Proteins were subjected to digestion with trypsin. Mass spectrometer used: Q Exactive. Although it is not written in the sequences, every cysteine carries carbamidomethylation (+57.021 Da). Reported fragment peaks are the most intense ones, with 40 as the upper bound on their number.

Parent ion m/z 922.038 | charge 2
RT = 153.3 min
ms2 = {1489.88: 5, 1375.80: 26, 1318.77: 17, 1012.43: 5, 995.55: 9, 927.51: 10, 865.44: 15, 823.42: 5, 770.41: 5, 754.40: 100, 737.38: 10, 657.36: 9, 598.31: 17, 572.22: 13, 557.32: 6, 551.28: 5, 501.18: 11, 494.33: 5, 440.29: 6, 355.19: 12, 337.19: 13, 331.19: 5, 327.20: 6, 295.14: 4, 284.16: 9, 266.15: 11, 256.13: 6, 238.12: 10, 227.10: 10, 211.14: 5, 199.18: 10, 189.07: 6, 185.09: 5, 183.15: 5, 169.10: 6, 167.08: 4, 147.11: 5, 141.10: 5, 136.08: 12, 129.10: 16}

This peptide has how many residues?
Residues: 18.

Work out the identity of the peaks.
147.11  y1 +K
754.40  y7
995.55  y9 +LQ
1318.77  y12 +PLL
1375.80  y13 +G
169.10  b2 +AP
256.13  b3 +S
355.19  b4 +V
129.10  y1-H2O
737.38  y7-NH3
865.44  y8-NH3
238.12  b3-H2O
337.19  b4-H2O
141.10  a2
327.20  a4
167.08  int PS-H2O
183.15  int PL-CO
185.09  int PS
211.14  int PL
227.10  int PE
266.15  int PSV-H2O
284.16  int PSV
551.28  int PPENL

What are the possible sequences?
APSVLGPLLLQPPENLGK (secure)